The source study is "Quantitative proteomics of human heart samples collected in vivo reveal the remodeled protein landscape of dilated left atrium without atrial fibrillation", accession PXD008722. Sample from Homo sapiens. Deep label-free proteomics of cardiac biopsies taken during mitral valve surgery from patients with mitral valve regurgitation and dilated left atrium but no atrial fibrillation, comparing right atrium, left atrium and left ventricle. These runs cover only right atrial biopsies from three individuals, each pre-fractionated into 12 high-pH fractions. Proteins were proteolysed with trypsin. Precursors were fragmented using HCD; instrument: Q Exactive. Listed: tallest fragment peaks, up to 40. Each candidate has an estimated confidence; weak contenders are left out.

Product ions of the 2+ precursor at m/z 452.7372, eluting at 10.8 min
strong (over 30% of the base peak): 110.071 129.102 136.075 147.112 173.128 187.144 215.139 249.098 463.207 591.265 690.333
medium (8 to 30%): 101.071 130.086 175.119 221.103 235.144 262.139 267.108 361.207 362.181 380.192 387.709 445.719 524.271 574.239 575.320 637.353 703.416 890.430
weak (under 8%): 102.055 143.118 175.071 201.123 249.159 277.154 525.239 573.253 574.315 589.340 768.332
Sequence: TLVQGC[Carbamidomethyl]AR [0.99]
Calculated mass: 903.4596 Da
Mass error: +0.2 ppm
Explained intensity: 42%
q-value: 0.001
Neutral mass: 903.460 Da
Identified fragments: 187.144 [a2], 690.333 [y6], 591.265 [y5], 215.139 [b2], 463.207 [y4], 175.119 [y1], 101.071 [imm Q], 574.239 [y5-NH3]